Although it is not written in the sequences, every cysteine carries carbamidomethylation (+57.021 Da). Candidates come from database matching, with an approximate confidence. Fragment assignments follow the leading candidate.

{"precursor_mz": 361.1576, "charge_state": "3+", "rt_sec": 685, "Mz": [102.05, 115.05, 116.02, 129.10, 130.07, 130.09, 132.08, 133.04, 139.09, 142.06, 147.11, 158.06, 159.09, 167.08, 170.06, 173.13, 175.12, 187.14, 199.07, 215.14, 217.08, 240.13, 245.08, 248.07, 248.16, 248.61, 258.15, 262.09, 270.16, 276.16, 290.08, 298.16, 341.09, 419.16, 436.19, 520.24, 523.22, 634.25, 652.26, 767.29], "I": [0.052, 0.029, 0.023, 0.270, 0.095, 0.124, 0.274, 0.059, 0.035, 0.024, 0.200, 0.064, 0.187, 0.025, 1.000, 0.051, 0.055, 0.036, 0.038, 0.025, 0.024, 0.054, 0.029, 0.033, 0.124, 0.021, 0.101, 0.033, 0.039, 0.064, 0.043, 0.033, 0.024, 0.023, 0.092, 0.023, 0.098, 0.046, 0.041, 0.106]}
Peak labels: 102.05 -> Imm-E; 129.10 -> y(1)-18; 130.09 -> y(1)-17; 133.04 -> Imm-C(cam); 147.11 -> y(1); 159.09 -> Imm-W; 258.15 -> y(2)-18; 276.16 -> y(2); 298.16 -> b(2)-17; 419.16 -> y(3)-17; 436.19 -> y(3); 523.22 -> y(4); 634.25 -> y(5)-18; 652.26 -> y(5); 767.29 -> y(6)
Shortlist:
- WKDESCEK [99%]
Bond coverage: 6 of 7
Source protein: Lithostathine-1-beta (REG1B, P48304)
Organism: Homo sapiens
Precursor neutral mass: 1080.451 Da

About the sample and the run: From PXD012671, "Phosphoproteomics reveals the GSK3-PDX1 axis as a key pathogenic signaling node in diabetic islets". Species listed for the study: Homo sapiens and Mus musculus. Peptides were generated by digestion with trypsin. MS2 spectra: HCD, acquired on Q Exactive.